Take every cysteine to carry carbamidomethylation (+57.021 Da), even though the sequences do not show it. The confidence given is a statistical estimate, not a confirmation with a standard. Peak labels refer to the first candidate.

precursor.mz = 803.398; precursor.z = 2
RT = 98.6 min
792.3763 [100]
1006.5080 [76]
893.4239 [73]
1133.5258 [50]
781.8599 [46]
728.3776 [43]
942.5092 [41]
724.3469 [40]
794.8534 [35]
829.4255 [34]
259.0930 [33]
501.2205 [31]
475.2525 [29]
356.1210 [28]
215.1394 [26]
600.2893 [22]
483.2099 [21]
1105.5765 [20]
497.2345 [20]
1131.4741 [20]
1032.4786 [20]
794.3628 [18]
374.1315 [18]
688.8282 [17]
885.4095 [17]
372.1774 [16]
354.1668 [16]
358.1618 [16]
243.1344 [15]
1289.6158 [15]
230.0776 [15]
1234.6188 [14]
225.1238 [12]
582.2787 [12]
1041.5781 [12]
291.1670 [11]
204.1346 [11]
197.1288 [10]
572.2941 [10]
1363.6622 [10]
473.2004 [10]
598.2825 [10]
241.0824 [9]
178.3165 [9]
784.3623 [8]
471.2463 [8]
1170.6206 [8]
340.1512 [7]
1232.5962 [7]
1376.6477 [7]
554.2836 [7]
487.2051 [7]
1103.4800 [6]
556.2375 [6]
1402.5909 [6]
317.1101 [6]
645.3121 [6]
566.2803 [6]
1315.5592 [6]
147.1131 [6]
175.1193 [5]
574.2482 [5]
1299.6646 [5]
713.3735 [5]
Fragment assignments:
175.1193 → y1+ +R
566.2803 → y4+ +MLM(+15.99)
792.3763 → y6+ +PE
893.4239 → y7+ +T
1006.5080 → y8+ +L
1105.5765 → y9+ +V
1234.6188 → y10+ +E
1363.6622 → y11+ +E
243.1344 → b2+ +EI
372.1774 → b3+ +E
501.2205 → b4+ +E
600.2893 → b5+ +V
713.3735 → b6+ +L
728.3776 → y6-CH4SO+
829.4255 → y7-CH4SO+
942.5092 → y8-CH4SO+
1041.5781 → y9-CH4SO+
1170.6206 → y10-CH4SO+
1299.6646 → y11-CH4SO+
225.1238 → b2-H2O+
354.1668 → b3-H2O+
483.2099 → b4-H2O+
582.2787 → b5-H2O+
215.1394 → a2+
572.2941 → a5+
340.1512 → int. EEV-H2O
358.1618 → int. EEV
471.2463 → int. IEEV
Rank 1: EIEEVLTPEMLM(+15.99)R - 0.55; or EIEEVLTPEM(+15.99)LMR - 0.45
The site of the modification is ambiguous.
Species: Homo sapiens

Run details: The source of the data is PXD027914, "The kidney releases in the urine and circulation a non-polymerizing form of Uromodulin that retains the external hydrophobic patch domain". Sample: Homo sapiens. Sample conditions: method: Orbitrap Fusion Lumos, trypsin digest, EThcD. The protease used was trypsin. The spectra were recorded with HCD fragmentation.